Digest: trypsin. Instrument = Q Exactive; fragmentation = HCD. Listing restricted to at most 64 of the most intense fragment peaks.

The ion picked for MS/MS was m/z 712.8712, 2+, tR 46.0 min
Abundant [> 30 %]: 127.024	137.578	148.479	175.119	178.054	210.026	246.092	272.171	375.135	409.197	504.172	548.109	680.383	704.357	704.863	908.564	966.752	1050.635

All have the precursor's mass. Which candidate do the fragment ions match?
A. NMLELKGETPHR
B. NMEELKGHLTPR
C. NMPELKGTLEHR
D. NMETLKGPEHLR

Best fit: B
The b and y ions that match come to 2 for A, 6 for B, 2 for C and 3 for D.

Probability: 0.99
Marked peaks: 175.119 y1; 246.092 b2; 272.171 y2; 375.135 b3; 504.172 b4; 680.383 y6; 704.357 prec-NH3^2+; 704.863 prec-NH3^2+ isotope